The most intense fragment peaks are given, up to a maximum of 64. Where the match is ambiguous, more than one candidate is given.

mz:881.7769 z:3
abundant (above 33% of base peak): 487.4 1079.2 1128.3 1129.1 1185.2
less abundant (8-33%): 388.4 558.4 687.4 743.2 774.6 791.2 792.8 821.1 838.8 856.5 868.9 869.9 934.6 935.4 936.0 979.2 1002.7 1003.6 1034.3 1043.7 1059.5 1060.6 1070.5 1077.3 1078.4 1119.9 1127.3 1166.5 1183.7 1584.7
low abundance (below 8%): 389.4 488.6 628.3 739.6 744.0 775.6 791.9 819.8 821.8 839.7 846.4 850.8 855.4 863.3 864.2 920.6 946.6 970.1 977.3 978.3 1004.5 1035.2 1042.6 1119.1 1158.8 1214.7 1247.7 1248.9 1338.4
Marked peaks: 388.4 [y3 +IQK] | 487.4 [y4 +V] | 558.4 [y5 +A] | 687.4 [y6 +E] | 774.6 [y7 +S] | 1002.7 [y9 +DI] | 1059.5 [y10 +G] | 1158.8 [y11 +V] | 739.6 [y14^2 +GDF] | 821.1 [y15^2 +Y] | 1214.7 [y22^2] | 628.3 [b6] | 856.5 [b8 +DL] | 1003.6 [b9 +F] | 1166.5 [b10 +Y] | 1338.4 [b12 +GD] | 1584.7 [b14 +FV] | 792.8 [b14^2] | 935.4 [b17^2 +GDI] | 979.2 [b18^2 +S] | 1043.7 [b19^2 +E] | 1079.2 [b20^2 +A] | 1128.3 [b21^2 +V] | 1185.2 [b22^2 +I] | 1042.6 [y10-NH3] | 869.9 [b16-H2O^2] | 970.1 [b18-H2O^2] | 743.2 [b7 or b13^2] | 389.4 [y3+i] | 775.6 [y7+i] | 1004.5 [b9+i] | 1060.6 [y10+i]
Candidate: [+57.0215]-ASDSPIDLFYGDFVGDISEAVIQK, 55%; or ASD[+57.0215]SPIDLFYGDFVGDISEAVIQK, 5%
Measured neutral mass: 2642.309 Da

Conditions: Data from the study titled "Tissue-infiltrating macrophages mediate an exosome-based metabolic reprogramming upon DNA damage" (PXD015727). The origin of the sample is Mus musculus. Sample details: run type: fraction series; material: bone marrow-derived macrophage conditioned medium; medium: serum-free medium; time: 24 hours culture; extract: SDS-PAGE gel slices, in-gel trypsin digest. The protein sample was treated with trypsin for digestion. The spectra were recorded on LTQ Orbitrap. Low-resolution MS/MS; allow 0.5 m/z on fragment masses.